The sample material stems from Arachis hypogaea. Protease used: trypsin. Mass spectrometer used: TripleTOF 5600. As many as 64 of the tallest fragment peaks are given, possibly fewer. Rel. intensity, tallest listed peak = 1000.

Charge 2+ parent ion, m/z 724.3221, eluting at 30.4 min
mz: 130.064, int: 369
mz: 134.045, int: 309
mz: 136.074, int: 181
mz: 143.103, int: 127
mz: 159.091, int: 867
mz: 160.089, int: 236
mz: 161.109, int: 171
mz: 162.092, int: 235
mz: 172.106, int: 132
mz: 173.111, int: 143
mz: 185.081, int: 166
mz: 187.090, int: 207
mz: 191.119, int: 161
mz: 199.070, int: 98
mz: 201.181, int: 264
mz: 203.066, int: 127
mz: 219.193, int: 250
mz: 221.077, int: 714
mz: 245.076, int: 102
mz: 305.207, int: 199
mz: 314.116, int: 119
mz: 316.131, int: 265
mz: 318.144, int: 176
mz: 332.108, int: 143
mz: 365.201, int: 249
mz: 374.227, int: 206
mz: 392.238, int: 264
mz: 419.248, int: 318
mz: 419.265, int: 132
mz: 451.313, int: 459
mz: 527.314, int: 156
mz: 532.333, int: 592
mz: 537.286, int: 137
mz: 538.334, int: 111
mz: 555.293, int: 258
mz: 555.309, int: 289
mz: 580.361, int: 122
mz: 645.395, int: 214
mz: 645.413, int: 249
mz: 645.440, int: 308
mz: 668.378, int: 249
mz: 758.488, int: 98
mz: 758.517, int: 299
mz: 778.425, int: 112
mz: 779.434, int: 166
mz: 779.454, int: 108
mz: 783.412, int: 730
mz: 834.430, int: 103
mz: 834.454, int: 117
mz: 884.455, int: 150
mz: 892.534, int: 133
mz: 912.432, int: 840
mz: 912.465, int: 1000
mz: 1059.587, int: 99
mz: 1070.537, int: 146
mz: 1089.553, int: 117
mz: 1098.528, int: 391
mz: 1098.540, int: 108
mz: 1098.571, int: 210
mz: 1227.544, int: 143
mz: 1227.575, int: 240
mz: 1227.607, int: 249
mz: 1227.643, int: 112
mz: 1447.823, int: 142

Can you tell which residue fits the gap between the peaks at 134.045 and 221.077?
Between the peaks lies a gap of 87.032, matching serine (S), for which the residue mass is 87.032.

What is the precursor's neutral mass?
The expression (m/z − 1.00728) × 2 evaluates to 1446.630 Da.

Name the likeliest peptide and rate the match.
(itraq8)-SYLDEWESD 0.99

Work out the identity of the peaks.
912.465  b5
159.091  imm. W
783.412  b4
221.077  y2
134.045  y1
555.309  b2
392.238  b1
1227.575  b7
136.074  imm. Y
527.314  a2
332.108  y3-18
203.066  y2-18
1098.540  b6

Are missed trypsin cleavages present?
It has none.

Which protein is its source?
3-hydroxyisobutyryl-CoA hydrolase (Ahy_A03g014327, A0A445DXE5), residues 87 to 95; it is shared, with other genes numbering 2.

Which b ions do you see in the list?
b1, b2, b4, b5, b6 and b7.

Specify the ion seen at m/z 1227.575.
At m/z 1227.575 the ion is b7, which denotes the first 7 residues (SYLDEWE), charge 1+.